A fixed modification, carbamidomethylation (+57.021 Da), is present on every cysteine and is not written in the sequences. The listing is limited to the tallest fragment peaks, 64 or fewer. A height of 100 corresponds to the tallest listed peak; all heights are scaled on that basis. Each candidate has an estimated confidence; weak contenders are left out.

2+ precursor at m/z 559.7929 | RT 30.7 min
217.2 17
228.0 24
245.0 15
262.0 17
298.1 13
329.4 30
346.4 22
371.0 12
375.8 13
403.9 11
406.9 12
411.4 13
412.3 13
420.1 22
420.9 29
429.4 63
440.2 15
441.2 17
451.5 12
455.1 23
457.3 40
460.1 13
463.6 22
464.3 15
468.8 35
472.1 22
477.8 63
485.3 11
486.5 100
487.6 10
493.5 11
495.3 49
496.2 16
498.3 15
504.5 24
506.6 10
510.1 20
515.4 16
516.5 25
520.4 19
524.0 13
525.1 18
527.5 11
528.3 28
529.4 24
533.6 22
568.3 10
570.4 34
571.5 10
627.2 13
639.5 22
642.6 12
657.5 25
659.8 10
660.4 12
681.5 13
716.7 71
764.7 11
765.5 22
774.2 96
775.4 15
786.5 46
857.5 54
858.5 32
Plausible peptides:
1) RATKLSEANE, secure
Formula: C45H79N15O18
Calculated monoisotopic mass: 1117.5728 Da
From protein: Uncharacterized protein C713.09 (SPBC713.09, Q9C1W6)
Protein's organism: Schizosaccharomyces pombe
Marked peaks:
ion	m/z
b2	228.0
y2	262.0
b8^2	429.4
b4-NH3	440.2
b4	457.3
b9^2	486.5
b5	570.4
b5 iso1	571.5
b6	657.5
b7	786.5
b8	857.5
b8 iso1	858.5

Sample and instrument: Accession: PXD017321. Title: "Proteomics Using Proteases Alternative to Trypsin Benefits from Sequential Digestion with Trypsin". This one is from Schizosaccharomyces pombe OY26. Conditions of this sample: strain: oy26; material: whole cell lysate; extract: in-gel digest with GluC. Proteolysis was carried out with Glu-C. The fragmentation method was CID, and the measurements were made on LTQ Orbitrap Elite. Fragment masses are of low resolution, good to about 0.5 m/z.